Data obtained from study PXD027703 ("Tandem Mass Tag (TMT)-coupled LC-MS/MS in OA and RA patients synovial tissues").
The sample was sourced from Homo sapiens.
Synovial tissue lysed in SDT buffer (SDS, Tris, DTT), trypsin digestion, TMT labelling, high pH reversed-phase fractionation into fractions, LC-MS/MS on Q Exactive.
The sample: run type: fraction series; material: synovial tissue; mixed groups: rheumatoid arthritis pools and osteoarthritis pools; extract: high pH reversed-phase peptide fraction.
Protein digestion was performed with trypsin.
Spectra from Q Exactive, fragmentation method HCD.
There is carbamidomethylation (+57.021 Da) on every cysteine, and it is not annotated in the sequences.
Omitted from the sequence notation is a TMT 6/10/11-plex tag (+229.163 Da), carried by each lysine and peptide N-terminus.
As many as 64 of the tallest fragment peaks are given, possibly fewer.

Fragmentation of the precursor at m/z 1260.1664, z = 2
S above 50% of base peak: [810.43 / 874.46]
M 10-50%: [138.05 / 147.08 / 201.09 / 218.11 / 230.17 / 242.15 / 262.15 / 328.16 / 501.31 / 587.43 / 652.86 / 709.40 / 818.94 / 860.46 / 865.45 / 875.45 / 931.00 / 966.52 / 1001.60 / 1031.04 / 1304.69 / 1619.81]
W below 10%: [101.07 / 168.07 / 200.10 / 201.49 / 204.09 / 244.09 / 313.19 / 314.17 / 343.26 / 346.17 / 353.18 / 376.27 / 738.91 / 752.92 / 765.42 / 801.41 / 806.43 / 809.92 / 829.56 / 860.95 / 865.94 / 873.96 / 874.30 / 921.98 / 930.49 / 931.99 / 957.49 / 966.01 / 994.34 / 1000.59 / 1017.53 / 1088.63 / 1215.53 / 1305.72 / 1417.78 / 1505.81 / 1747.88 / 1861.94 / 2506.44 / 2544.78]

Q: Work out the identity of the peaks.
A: y1 147.08, y2 218.11, y3 346.17, b1 587.43, b3 829.56, b5 1001.60, b6 1088.63, b8 1304.69, b9 1417.78, b9^2 709.40, b10^2 752.92, b11^2 810.43, b12 1747.88, b12^2 874.46, b13^2 931.00, b14^2 966.52, b15^2 1031.04, y2-H2O 200.10, y2-NH3 201.09, y3-H2O 328.16, b11-H2O^2 801.41, b12-H2O^2 865.45, b12-NH3^2 865.94, b13-H2O^2 921.98, internal QI 242.15, internal DQ 244.09, internal QIA 313.19, internal IAE 314.17, immonium Q 101.07, cleaved tag 230.17

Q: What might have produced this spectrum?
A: KLEGDSTDLSDQIAELQAQ - very strong

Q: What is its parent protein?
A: Myosin-9 (MYH9, P35579), residues 1052 to 1070.

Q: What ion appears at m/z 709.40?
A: The ion at m/z 709.40 is b9^2, corresponding to the first 9 residues (KLEGDSTDL), charge 2+.

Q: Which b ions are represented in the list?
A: b1, b3, b5, b6, b8, b9, b10, b11, b12, b13, b14 and b15.